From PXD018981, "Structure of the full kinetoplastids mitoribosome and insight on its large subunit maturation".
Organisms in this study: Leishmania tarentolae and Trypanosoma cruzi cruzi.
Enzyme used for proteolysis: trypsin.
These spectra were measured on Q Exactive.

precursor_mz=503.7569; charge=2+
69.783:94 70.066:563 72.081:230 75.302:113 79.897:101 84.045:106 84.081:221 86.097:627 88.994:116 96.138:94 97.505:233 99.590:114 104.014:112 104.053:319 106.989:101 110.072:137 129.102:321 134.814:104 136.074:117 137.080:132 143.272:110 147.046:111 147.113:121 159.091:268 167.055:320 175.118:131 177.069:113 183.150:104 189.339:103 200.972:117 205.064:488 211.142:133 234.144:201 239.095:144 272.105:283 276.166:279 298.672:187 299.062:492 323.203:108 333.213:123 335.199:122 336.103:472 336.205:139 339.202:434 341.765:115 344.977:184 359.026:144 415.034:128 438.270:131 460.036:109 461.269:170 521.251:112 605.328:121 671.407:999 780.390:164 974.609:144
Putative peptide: M(+15.99)GMPIQVSK
Certainty: 98%
Close rivals: n/a
Mods: oxidation on M1
Molecular formula: C42H75N11O13S2
Calculated mass: 1005.4987 Da
Share of listed intensity explained: 52%
Bonds covered: 6 of 8
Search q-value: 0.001
Residues whose order the peaks leave open: M1-G2, P4-I5
What each peak is: 70.066 [imm(P)], 72.081 [imm(V)], 84.045 [imm(Q-NH3)], 84.081 [imm(K-NH3)], 86.097 [imm(L/I)], 104.053 [imm(M)], 129.102 [y1-H2O], 147.113 [y1], 177.069 [a2], 205.064 [b2], 234.144 [y2], 272.105 [b3-CH4SO], 333.213 [y3], 336.103 [b3], 336.205 [y6++], 339.202 [internal-PIQ], 438.270 [internal-PIQV], 461.269 [y4], 671.407 [y6]